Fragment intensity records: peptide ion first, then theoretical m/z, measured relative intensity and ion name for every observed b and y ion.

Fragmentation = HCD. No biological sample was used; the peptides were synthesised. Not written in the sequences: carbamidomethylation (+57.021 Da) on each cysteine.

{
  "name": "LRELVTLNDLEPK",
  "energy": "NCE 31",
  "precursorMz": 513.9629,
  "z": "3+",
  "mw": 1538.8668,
  "moz": [147.113, 187.108, 244.166, 356.721, 373.208, 399.235, 486.292, 512.319, 601.319, 611.388, 712.435, 715.362, 825.519, 828.446, 929.494],
  "i": [54, 11, 100, 24, 12, 13, 34, 62, 48, 80, 75, 95, 20, 28, 22],
  "ann": ["y1+", "y3++", "y2+", "b6++", "y3+", "b3+", "y4+", "b4+", "y5+", "b5+", "b6+", "y6+", "b7+", "y7+", "y8+"]
}

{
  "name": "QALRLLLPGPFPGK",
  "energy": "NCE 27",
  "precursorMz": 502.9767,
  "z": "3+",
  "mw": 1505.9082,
  "moz": [147.113, 200.103, 204.134, 273.158, 291.690, 301.187, 348.232, 350.195, 404.774, 406.737, 448.255, 469.288, 481.811, 545.308, 582.372, 597.872, 602.330, 654.414, 680.909, 689.932, 695.456, 699.382, 808.540, 812.466, 962.615],
  "i": [3, 1, 1, 5, 4, 20, 14, 95, 8, 4, 2, 1, 1, 15, 6, 1, 18, 7, 1, 4, 31, 100, 40, 5, 1],
  "ann": ["y1+", "b2+", "y2+", "y5++", "b5++", "y3+", "b6++", "y7++", "b7++", "y8++", "y4+", "b4+", "b9++", "y5+", "b5+", "y11++", "y6+", "y12++", "b13++", "y13++", "b6+", "y7+", "b7+", "y8+", "b9+"]
}

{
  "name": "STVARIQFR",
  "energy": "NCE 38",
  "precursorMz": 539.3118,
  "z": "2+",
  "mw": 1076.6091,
  "moz": [175.119, 189.087, 288.155, 322.187, 359.193, 360.219, 395.738, 445.272, 450.246, 452.256, 495.796, 515.294, 563.330, 628.378, 719.431, 756.436, 790.468, 889.537, 903.505],
  "i": [100, 69, 14, 22, 7, 6, 10, 9, 31, 5, 11, 40, 63, 11, 4, 50, 3, 3, 14],
  "ann": ["y1+", "b2+", "b3+", "y2+", "b4+", "y5++", "y6++", "y7++", "y3+", "b8++", "y8++", "b5+", "y4+", "b6+", "y5+", "b7+", "y6+", "y7+", "b8+"]
}

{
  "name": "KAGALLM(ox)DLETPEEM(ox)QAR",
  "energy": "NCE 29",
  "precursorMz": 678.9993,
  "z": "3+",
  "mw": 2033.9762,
  "moz": [175.119, 200.139, 246.156, 257.161, 261.129, 328.198, 351.204, 374.215, 390.171, 408.718, 438.698, 441.282, 465.260, 489.221, 521.250, 529.781, 554.366, 580.305, 628.831, 650.293, 701.401, 779.335, 816.428, 876.388, 895.421, 929.512, 977.436, 1058.555, 1106.478, 1159.603, 1334.589],
  "i": [5, 2, 4, 1, 2, 6, 5, 5, 1, 14, 100, 10, 3, 30, 7, 3, 19, 9, 1, 17, 8, 17, 47, 90, 2, 14, 23, 21, 14, 16, 1],
  "ann": ["y1+", "b2+", "y2+", "b3+", "y4++", "b4+", "b7++", "y3+", "y6++", "b8++", "y7++", "b5+", "b9++", "y8++", "y4+", "b10++", "b6+", "b11++", "b12++", "y5+", "b7+", "y6+", "b8+", "y7+", "b16++", "b9+", "y8+", "b10+", "y9+", "b11+", "y11+"]
}

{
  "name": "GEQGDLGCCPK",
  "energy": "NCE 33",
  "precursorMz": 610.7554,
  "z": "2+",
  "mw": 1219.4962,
  "moz": [147.113, 187.071, 244.166, 315.130, 367.670, 372.151, 404.196, 487.178, 517.723, 564.227, 600.262, 621.248, 734.332, 849.359, 906.381, 1034.439],
  "i": [15, 45, 35, 16, 3, 4, 26, 4, 12, 21, 6, 100, 46, 25, 79, 13],
  "ann": ["y1+", "b2+", "y2+", "b3+", "y6++", "b4+", "y3+", "b5+", "y9++", "y4+", "b6+", "y5+", "y6+", "y7+", "y8+", "y9+"]
}

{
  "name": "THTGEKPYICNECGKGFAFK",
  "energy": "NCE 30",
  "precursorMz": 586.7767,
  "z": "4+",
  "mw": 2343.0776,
  "moz": [147.113, 239.114, 294.181, 340.162, 365.218, 457.722, 457.731, 514.264, 526.226, 564.262, 569.308, 579.274, 606.960, 651.301, 654.321, 659.289, 668.982, 684.309, 702.664, 715.822, 715.831, 754.425, 797.363, 845.889, 914.437, 914.455, 1157.541],
  "i": [42, 100, 12, 15, 7, 17, 17, 11, 27, 36, 25, 12, 8, 5, 8, 27, 28, 11, 75, 28, 28, 13, 12, 33, 14, 14, 5],
  "ann": ["y1+", "b2+", "y2+", "b3+", "y3+", "b8++", "y8++", "b9++", "b5+", "y14+++", "y5+", "y10++", "y15+++", "b11++", "b6+", "y11++", "y17+++", "b18+++", "y18+++", "b12++", "y12++", "y7+", "y13++", "y14++", "b8+", "y8+", "y10+"]
}